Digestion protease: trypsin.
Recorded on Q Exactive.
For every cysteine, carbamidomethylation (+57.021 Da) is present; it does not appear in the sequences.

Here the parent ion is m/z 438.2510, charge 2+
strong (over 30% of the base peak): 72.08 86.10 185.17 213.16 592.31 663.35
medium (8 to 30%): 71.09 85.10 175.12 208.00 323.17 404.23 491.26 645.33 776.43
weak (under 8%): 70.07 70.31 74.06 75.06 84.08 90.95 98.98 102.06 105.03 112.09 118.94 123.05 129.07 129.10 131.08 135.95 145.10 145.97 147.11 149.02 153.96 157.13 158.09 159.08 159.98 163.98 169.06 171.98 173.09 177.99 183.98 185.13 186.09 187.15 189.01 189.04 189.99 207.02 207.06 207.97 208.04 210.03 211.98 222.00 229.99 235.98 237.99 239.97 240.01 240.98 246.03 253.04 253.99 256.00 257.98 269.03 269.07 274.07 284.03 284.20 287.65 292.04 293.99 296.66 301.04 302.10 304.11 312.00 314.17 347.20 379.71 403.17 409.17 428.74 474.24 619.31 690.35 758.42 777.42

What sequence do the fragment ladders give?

Converting the precursor at m/z 438.2510 (2+) to neutral mass gives 874.487 Da.

Reading from the C-terminal end, the y series starts at water plus a proton (19.018):
y1 175.12: +156.10 = R
y3 347.20: +172.08 = a gap, perhaps A + T
y4 404.23: +57.03 = G
y5 491.26: +87.03 = S
y6 592.31: +101.05 = T
y7 663.35: +71.04 = A
y8 776.43: +113.08 = L/I
Whole peptide (MH+) minus the last y ion: 99.06 = V

For the b series, read from the N-terminus and start from a proton (1.007):
b2 213.16: +212.15 = a gap, perhaps L/I + V
b3 284.20: +71.04 = A

Combined: VLATSG<172.08>R. These steps give only the mass of each gap. L = Leu or Ile.

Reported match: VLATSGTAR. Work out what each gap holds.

TA weighs 172.085, for the gap of 172.08.
Whole peptide: calculated 874.487 Da, measured 874.487.

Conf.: 0.99
Peaks accounted for: 72.08 V immonium, 74.06 T immonium, 86.10 L/I immonium, 112.09 R-NH3 immonium, 131.08 internal GT-CO, 145.10 internal AT-CO, 157.13 internal LA-CO, 158.09 y1-NH3+, 159.08 internal GT, 173.09 internal AT, 175.12 y1+, 185.13 internal LA, 185.17 a2+, 213.16 b2+, 284.20 b3+, 287.65 y6-H2O++, 296.66 y6++, 323.17 y7-H2O++, 347.20 y3+, 379.71 y8-H2O++, 404.23 y4+, 474.24 y5-NH3+, 491.26 y5+, 592.31 y6+, 645.33 y7-H2O+, 663.35 y7+, 758.42 y8-H2O+, 776.43 y8+